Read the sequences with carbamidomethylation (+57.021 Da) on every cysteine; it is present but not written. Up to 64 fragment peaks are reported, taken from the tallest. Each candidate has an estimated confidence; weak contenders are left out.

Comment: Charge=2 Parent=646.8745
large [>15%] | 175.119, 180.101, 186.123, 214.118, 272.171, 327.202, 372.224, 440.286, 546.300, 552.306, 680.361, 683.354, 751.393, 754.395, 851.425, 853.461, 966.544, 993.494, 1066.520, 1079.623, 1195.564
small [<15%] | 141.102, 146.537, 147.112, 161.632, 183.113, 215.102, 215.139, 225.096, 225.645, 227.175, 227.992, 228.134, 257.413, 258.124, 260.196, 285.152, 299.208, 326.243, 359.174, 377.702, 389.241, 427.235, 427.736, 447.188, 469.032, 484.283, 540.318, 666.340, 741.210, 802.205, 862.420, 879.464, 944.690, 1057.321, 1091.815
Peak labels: 175.119: y1; 546.300: y5; 683.354: y6; 754.395: y7; 377.702: y7++; 853.461: y8; 427.235: y8++; 966.544: y9; 1079.623: y10; 540.318: y10++; 214.118: b2; 327.202: b3; 440.286: b4; 186.123: a2; 299.208: a3; 227.175: internal LI; 326.243: internal VLI; 427.736: y8++ M+1
Peptide: NVLIVAHGNSLR
Chance of being right: 0.99
Modifications: none; Formula: C56H97N19O16; Error: -1.3 ppm; Cleavages seen: 7 of 11; Species: Bdellovibrio bacteriovorus

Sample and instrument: Experimental condition: organism: Bdellovibrio bacteriovorus; material: cells; extract: whole cell extract; method: Q Exactive, HCD, 120 min gradient. The enzyme used for digestion was trypsin. MS/MS fragmentation: HCD.